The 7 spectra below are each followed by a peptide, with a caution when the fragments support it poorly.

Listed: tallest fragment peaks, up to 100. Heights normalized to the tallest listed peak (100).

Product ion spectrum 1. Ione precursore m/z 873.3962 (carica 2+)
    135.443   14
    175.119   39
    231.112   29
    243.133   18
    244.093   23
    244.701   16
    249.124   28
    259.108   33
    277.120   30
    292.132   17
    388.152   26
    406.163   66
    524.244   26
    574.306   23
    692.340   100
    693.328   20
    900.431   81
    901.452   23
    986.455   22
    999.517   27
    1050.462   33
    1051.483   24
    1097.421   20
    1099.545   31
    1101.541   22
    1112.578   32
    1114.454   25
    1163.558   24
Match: EFELLQM[Oxidation]M[Oxidation]PASFDR, probable, 90%
Elemental formula: C76H116N18O25S2
Intensity explained: 47%
Fragment matches: y1 = 175.119; y4 = 524.244; y6 = 692.340; y9 = 1114.454; b2 = 277.120; b3 = 406.163; y10-CH4SO = 1163.558; b2-H2O = 259.108; b3-H2O = 388.152; a2 = 249.124; internal EL = 243.133

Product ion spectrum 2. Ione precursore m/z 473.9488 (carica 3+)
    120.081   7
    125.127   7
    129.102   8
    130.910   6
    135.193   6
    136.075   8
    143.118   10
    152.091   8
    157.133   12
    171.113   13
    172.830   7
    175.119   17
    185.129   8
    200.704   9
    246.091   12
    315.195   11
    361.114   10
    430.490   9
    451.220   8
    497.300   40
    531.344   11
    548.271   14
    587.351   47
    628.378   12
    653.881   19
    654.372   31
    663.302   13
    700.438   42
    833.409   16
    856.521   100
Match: LAELHGVIAELVR, secure, 99%
Elemental formula: C64H110N18O18
Intensity explained: 55%
Fragment matches: y1 = 175.119; y5 = 587.351; y6 = 700.438; y8 = 856.521; y9++ = 497.300; y12++ = 653.881; b2 = 185.129; a2 = 157.133

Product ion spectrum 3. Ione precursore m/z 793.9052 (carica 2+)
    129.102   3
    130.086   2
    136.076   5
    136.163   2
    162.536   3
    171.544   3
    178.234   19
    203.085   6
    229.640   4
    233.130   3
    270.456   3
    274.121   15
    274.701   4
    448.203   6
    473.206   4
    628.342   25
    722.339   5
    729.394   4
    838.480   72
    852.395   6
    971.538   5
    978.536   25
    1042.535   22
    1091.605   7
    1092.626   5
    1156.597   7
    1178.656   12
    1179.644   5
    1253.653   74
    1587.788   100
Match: MAAASLGM[Oxidation]PLPINER, probable, 90%
Elemental formula: C67H115N19O21S2
Intensity explained: 39%
Fragment matches: y5 = 628.342; y7 = 838.480; y9 = 1042.535; b2 = 203.085; b3 = 274.121; y9-CH4SO = 978.536; y11-CH4SO = 1178.656

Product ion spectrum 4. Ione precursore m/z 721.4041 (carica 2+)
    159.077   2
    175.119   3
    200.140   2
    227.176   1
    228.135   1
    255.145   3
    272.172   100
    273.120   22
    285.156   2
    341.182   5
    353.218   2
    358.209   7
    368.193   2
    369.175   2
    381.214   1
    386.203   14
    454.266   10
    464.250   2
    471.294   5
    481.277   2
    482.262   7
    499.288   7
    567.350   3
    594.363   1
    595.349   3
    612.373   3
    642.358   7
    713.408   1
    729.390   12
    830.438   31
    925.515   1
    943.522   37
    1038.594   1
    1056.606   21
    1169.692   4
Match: TGNLLLTSGVVDPR, secure, 99%
Elemental formula: C62H108N18O21
Intensity explained: 93%
Fragment matches: y1 = 175.119; y2 = 272.172; y6 = 642.358; y7 = 729.390; y8 = 830.438; y9 = 943.522; y10 = 1056.606; y11 = 1169.692; b2 = 159.077; b3 = 273.120; b4 = 386.203; b5 = 499.288; b6 = 612.373; y2-NH3 = 255.145; y9-H2O = 925.515; b4-H2O = 368.193; b4-NH3 = 369.175; b5-H2O = 481.277; b5-NH3 = 482.262; b6-H2O = 594.363; b6-NH3 = 595.349; b11-NH3 = 1038.594; a4 = 358.209; a5 = 471.294; internal NL-CO = 200.140; internal LL = 227.176; internal NL = 228.135; internal GNL = 285.156

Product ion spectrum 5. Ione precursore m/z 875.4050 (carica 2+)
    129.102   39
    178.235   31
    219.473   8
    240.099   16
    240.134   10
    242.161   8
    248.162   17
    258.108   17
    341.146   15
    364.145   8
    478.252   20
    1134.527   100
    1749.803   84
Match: EQTEKPETEAETETK, probable, 90%
Elemental formula: C71H116N18O33
Intensity explained: 82%
Fragment matches: y2 = 248.162; y4 = 478.252; y10 = 1134.527; b2 = 258.108; y1-H2O = 129.102; b2-H2O = 240.099; b3-H2O = 341.146; parent = 1749.803

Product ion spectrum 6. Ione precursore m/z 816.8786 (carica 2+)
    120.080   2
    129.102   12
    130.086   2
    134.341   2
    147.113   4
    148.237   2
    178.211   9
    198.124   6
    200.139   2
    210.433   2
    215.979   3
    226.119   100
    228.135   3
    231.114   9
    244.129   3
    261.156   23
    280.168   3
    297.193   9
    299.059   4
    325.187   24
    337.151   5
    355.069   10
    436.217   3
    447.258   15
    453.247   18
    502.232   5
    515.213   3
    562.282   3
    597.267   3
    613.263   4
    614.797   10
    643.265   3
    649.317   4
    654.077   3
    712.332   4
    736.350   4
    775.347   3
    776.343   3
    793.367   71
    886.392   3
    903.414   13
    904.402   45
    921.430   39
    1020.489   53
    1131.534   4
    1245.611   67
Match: [Gln->pyro-Glu]-QFEPQVQGSSDSVNK, secure, 99%
Elemental formula: C69H105N19O27
Intensity explained: 89%
Fragment matches: y1 = 147.113; y2 = 261.156; y4 = 447.258; y5 = 562.282; y6 = 649.317; y7 = 736.350; y8 = 793.367; y9 = 921.430; y10 = 1020.489; y12 = 1245.611; b5 = 613.263; b6 = 712.332; y1-H2O = 129.102; y1-NH3 = 130.086; y2-NH3 = 244.129; y8-NH3 = 776.343; y9-H2O = 903.414; y9-NH3 = 904.402; y11-NH3 = 1131.534; y12-NH3++ = 614.797; a2 = 231.114; internal PQ-CO = 198.124; internal QV-CO = 200.139; internal PQ = 226.119; internal QV = 228.135; internal PQV = 325.187; internal PQVQ = 453.247; internal FEPQ = 502.232; imm(F) = 120.080

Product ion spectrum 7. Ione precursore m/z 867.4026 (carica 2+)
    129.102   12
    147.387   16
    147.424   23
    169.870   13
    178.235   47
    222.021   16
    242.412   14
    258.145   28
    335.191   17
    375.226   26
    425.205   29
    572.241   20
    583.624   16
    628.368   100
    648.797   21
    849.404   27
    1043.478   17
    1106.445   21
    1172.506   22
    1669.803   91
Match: [Gln->pyro-Glu]-QVVDM[Oxidation]MEHHPGVVEK, favoured, 80%; or [Gln->pyro-Glu]-QVVDMM[Oxidation]EHHPGVVEK, outside chance, 10%
The peaks do not settle the modification site.
Fragment matches, taking the likeliest candidate: y3 = 375.226; y6 = 628.368; b4 = 425.205; b5 = 572.241; b9 = 1106.445; y1-H2O = 129.102; y2-H2O = 258.145

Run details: The study's record names Spodoptera frugiperda and Trichoplusia ni. The digest was prepared with trypsin. Where isotope peaks gave a fragment's charge, it was converted to its singly charged m/z.